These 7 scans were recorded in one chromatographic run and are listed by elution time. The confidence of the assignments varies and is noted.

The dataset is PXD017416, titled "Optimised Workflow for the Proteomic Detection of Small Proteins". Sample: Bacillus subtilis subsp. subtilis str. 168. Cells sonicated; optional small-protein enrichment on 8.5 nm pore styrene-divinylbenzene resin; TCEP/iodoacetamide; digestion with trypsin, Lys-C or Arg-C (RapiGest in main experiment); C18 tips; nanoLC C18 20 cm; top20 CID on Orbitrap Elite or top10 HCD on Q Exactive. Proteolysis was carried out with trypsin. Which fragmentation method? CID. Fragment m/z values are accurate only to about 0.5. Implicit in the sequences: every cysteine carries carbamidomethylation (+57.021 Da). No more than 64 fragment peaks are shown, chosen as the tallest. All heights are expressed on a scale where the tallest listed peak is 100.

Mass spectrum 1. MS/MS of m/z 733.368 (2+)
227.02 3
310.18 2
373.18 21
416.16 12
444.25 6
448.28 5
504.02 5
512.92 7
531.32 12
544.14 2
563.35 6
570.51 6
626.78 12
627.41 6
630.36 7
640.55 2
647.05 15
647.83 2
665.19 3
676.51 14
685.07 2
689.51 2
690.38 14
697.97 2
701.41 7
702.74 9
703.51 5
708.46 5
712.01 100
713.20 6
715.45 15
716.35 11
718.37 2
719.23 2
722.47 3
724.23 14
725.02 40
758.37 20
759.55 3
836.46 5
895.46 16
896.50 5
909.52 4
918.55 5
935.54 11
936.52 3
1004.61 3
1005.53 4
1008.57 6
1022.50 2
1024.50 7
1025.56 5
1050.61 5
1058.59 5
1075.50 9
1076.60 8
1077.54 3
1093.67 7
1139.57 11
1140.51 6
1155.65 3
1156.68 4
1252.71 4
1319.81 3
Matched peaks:
373.18 y3
444.25 y4
531.32 y5
630.36 y6
701.41 y7
758.37 y8
895.46 y9
448.28 y9^2
1024.50 y10
512.92 y10^2
1139.57 y11
1252.71 y12
626.78 y12^2
676.51 y13^2
708.46 b6
836.46 b8
935.54 b9
1022.50 b10
1093.67 b11
690.38 b6-H2O
1004.61 b10-H2O
1075.50 b11-H2O
724.23 parent-H2O^2
759.55 y8 iso1
896.50 y9 iso1
936.52 b9 iso1
1025.56 y10 iso1
1140.51 y11 iso1
Peptide call: (carb)-AVLDEHGAVSAPEK (favoured)
Neutral mass: 1464.721 Da

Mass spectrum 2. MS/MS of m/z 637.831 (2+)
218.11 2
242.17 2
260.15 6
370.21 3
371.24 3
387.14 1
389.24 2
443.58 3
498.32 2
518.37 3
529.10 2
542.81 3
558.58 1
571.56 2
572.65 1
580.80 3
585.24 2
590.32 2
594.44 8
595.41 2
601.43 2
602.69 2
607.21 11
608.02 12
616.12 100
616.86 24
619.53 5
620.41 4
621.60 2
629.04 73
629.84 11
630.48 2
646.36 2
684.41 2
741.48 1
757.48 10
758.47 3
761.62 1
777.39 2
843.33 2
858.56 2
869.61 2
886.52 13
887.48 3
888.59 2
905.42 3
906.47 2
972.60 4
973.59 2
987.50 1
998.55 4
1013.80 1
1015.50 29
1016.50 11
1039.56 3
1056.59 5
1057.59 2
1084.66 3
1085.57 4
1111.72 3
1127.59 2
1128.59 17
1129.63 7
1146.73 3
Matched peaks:
260.15 y2
389.24 y3
518.37 y4
905.42 y7
580.80 y9^2
370.21 b3
498.32 b4
757.48 b6
886.52 b7
1015.50 b8
1128.59 b9
371.24 y3-H2O
998.55 b8-NH3
1111.72 b9-NH3
629.04 parent-H2O^2
758.47 b6 iso1
906.47 y7 iso1
1016.50 b8 iso1
1129.63 b9 iso1
Peptide call: (carb)-AVRQMQEELK (probable)
Cleavages seen: 7 of 9 | Neutral mass: 1273.647 Da

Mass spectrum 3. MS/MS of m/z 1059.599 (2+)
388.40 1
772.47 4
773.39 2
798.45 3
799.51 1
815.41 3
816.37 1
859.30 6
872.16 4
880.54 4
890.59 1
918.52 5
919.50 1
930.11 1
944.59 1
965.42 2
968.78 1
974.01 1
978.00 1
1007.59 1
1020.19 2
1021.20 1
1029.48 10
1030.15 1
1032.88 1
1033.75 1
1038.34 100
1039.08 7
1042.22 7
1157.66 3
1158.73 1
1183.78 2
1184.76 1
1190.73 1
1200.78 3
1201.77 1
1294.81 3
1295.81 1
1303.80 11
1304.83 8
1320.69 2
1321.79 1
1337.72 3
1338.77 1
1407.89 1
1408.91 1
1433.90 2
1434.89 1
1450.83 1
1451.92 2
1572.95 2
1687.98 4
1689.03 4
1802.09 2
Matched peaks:
815.41 y7
1200.78 y12
1337.72 y13
880.54 y17^2
918.52 b9
1303.80 b14
1687.98 b18
798.45 y7-NH3
1433.90 y14-NH3
799.51 y7-NH3 iso1
816.37 y7 iso1
919.50 b9 iso1
1201.77 y12 iso1
1304.83 b14 iso1
1338.77 y13 iso1
1434.89 y14-NH3 iso1
1689.03 b18 iso1
Peptide call: STGLPLVLHGGTGIPTADIK(carb)K (favoured); alternatively STGLPLVLHGGTGIPTADIKK(carb) (outside chance)
The doubt is over which residue is modified.
Protein: Probable fructose-bisphosphate aldolase (fbaA, P13243) | Neutral mass: 2117.183 Da

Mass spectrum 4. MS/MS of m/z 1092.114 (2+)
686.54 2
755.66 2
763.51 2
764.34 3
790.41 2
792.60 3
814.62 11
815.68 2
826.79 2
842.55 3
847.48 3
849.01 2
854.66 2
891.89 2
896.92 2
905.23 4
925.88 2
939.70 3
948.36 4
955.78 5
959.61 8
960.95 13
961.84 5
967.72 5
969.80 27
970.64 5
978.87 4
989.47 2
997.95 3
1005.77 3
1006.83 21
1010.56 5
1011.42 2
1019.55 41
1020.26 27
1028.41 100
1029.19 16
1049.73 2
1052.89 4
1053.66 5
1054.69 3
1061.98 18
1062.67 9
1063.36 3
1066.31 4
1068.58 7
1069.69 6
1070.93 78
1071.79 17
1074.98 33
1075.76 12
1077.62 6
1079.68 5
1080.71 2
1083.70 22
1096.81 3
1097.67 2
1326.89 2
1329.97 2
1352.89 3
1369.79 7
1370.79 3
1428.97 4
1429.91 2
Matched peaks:
814.62 y7
1329.97 y12
1428.97 y13
854.66 b9
967.72 b10
1096.81 b11
1369.79 b14
969.80 b19^2
1019.55 b20^2
1079.68 b11-NH3
1352.89 b14-NH3
815.68 y7 iso1
1080.71 b11-NH3 iso1
1097.67 b11 iso1
1370.79 b14 iso1
1429.91 y13 iso1
Peptide call: (carb)-IVAAGSGRVLESGERVALEVK (favoured)
Neutral mass: 2182.213 Da

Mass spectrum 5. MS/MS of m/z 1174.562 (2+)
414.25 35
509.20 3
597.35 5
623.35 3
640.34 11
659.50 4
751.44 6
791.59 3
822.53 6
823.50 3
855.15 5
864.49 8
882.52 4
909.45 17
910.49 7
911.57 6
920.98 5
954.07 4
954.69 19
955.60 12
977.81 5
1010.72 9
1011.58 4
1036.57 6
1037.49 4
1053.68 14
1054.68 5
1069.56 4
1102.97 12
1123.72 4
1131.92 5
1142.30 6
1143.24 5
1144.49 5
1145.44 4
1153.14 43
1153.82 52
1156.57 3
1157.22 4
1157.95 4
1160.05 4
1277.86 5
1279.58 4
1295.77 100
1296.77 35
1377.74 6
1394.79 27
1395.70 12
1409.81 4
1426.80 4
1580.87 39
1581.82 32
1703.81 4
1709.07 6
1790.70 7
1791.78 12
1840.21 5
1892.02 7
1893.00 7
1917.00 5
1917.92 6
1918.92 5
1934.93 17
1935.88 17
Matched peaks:
414.25 y4
791.59 y7
954.69 y8
1069.56 y9
1295.77 y11
1394.79 y12
1580.87 y14
1709.07 y15
855.15 y15^2
977.81 y17^2
1102.97 y19^2
509.20 b4
640.34 b5
1053.68 b9
1279.58 b11
1934.93 b16
1277.86 y11-H2O
623.35 b5-NH3
751.44 b6-NH3
1036.57 b9-NH3
1703.81 b14-NH3
1917.00 b16-H2O
955.60 y8 iso1
1037.49 b9-NH3 iso1
1054.68 b9 iso1
1296.77 y11 iso1
1395.70 y12 iso1
1581.82 y14 iso1
1935.88 b16 iso1
Peptide call: (carb)-TSYNMKGEVPEDYYTIPLGK (probable)
Cleavages seen: 11 of 19 | Protein: Acetoin:2,6-dichlorophenolindophenol oxidoreductase subunit beta (acoB, O34591) | Neutral mass: 2347.109 Da

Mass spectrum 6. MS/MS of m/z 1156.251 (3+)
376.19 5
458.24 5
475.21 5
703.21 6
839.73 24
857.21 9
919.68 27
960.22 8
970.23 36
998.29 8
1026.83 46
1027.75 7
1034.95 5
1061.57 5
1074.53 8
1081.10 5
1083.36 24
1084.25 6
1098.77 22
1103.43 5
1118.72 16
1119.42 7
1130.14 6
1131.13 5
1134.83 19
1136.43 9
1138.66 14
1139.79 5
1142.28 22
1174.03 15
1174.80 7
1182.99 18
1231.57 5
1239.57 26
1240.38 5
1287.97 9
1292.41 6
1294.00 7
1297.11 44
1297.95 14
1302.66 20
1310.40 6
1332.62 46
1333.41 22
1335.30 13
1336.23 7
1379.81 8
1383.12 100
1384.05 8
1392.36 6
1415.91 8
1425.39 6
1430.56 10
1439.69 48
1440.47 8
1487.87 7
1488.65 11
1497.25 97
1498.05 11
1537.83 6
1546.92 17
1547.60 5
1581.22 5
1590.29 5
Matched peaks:
1074.53 y10
839.73 y15^2
919.68 y16^2
970.23 y17^2
1026.83 y18^2
1083.36 y19^2
1118.72 y20^2
1182.99 y21^2
1239.57 y22^2
1297.11 y23^2
1332.62 y24^2
1383.12 y25^2
1439.69 y26^2
1497.25 y27^2
376.19 b3
475.21 b4
703.21 b6
1103.43 b10
1231.57 b11
1302.66 b12
1425.39 b26^2
1287.97 y23-H2O^2
1487.87 y27-H2O^2
458.24 b4-NH3
1174.03 y21-H2O^2 or y21-NH3^2
Peptide call: (carb)-MNSVDLTADLQALLTCPNVRHNLSAAQLTEK (probable)
Cleavages seen: 16 of 30 | Protein: Phosphoenolpyruvate carboxykinase (ATP) (pckA, P54418) | Neutral mass: 3465.731 Da

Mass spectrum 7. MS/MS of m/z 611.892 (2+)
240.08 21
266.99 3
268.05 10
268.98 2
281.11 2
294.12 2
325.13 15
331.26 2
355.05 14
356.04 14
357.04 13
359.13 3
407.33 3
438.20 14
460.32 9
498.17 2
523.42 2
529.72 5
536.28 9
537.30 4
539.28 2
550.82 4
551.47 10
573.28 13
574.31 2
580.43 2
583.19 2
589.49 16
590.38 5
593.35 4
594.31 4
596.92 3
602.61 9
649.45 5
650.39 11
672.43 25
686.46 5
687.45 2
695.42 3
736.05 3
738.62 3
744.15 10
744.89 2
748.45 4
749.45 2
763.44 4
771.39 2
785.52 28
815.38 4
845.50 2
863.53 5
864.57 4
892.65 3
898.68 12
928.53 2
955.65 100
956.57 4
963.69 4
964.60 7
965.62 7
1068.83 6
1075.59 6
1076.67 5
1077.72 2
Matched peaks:
331.26 y3
460.32 y4
573.28 y5
672.43 y6
785.52 y7
898.68 y8
955.65 y9
1068.83 y10
268.05 b3
325.13 b4
438.20 b5
551.47 b6
650.39 b7
763.44 b8
892.65 b9
963.69 b10
240.08 a3
574.31 y5 iso1
956.57 y9 iso1
Peptide call: GPIGLLVIEALK (secure)
Cleavages seen: 9 of 11 | Protein: (R,R)-butanediol dehydrogenase (bdhA, O34788) | Neutral mass: 1221.769 Da | Peptide ends: one end was not made by the enzyme